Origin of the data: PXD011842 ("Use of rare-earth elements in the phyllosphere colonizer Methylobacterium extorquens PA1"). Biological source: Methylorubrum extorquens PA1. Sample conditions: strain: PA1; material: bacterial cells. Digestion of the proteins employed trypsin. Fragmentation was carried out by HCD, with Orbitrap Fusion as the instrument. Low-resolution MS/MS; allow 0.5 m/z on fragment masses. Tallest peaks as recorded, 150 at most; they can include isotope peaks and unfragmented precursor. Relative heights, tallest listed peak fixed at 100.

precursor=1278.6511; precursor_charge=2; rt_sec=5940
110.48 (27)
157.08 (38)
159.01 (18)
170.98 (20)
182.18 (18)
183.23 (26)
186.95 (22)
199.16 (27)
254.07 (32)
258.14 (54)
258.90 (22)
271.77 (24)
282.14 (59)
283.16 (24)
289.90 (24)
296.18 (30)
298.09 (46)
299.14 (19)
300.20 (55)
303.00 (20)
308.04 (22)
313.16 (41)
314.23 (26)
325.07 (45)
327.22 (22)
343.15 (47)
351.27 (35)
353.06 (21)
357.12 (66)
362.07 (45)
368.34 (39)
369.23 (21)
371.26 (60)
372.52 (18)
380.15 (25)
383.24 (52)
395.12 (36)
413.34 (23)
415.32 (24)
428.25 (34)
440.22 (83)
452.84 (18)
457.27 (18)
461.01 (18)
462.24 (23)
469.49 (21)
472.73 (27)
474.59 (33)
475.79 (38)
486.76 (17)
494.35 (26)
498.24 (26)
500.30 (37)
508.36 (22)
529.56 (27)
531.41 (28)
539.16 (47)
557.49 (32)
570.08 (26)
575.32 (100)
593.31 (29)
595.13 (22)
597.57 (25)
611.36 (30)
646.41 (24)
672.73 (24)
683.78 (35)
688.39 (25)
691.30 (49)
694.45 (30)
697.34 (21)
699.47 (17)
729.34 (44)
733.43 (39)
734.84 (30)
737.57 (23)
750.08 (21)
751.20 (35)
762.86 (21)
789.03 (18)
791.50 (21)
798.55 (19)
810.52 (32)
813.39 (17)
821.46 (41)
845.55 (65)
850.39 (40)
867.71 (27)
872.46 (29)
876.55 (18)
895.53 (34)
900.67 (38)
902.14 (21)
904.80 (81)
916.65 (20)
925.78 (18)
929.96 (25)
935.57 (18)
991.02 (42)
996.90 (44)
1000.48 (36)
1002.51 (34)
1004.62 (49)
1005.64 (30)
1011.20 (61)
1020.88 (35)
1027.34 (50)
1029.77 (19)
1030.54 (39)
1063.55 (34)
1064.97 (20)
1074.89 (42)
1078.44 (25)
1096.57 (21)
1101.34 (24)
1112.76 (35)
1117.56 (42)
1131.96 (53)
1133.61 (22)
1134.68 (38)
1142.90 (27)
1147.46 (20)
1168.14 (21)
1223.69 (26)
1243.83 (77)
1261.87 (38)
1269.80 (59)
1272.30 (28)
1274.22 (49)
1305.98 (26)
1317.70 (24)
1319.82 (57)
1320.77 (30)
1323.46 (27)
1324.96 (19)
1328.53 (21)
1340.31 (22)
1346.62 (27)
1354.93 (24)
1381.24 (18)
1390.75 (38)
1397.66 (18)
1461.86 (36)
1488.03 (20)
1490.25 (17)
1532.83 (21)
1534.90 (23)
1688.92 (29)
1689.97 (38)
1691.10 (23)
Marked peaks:
mz,ion
575.32,y5
646.41,y6 +A
876.55,y8 +ET
1004.62,y10 +GA
1133.61,y11 +E
1390.75,y13 +AW
1461.86,y14 +A
1532.83,y15 +A
1688.92,y17 +GV
1000.48,y20++ +PTL
300.20,b3 +VTV
371.26,b4 +A
183.23,b2-H2O
1534.90,b16-H2O
1269.80,parent-H2O++
159.01,W immonium
1005.64,y10 M+1
Match: VTVAADPTLGVAAAWEGAETAAETVR, 90%
Modifications: none
Chemical formula: C111H178N30O39
Calculated monoisotopic mass: 2555.2867 Da
Mass error: +0.4 ppm
Intensity explained: 13%
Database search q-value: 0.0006
From protein: Glycine cleavage T protein (Aminomethyl transferase) (TK0001_1129, A0A2N9AK32)
Protein positions: 89-114
Order taken from the database: V1-V3, A5-D6, P7-L9, G10-V11, A14-W15, G17-A18, E19-T20, A22-R26